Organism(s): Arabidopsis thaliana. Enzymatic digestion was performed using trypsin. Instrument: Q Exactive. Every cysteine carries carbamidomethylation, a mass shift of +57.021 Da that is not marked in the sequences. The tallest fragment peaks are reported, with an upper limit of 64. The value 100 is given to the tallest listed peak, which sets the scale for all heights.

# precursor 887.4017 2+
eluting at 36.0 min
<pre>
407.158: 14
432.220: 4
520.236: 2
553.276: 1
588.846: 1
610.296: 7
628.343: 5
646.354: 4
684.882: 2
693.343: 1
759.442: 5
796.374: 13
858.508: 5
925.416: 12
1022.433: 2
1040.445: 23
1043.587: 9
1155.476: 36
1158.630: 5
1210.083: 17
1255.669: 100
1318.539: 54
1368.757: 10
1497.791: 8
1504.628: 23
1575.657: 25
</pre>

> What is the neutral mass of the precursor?
1772.789 Da; that is (m/z − 1.00728) times 2.

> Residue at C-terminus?
R, arginine.

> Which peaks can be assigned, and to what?
y4 = 553.28; y5 +G = 610.30; y6 +W = 796.37; y7 +E = 925.42; y8 +N[Deamidated] = 1040.45; y9 +D = 1155.48; y10 +Y = 1318.54; y11 +W = 1504.63; y12 +A = 1575.66; y8-18 = 1022.43

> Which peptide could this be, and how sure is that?
VVAWYDN[Deamidated]EWGYSQR 99%

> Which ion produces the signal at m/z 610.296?
That's y5 at m/z 610.296, in other words the last 5 residues (GYSQR), charge 1+.

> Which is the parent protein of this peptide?
Glyceraldehyde-3-phosphate dehydrogenase GAPB, chloroplastic (GAPB, P25857), residues 393 to 406 (not unique: other genes encoding it, 1).

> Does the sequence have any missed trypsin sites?
There are none.

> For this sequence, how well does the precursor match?
Calculated m/z 887.3970 implies an error of +5.3 ppm.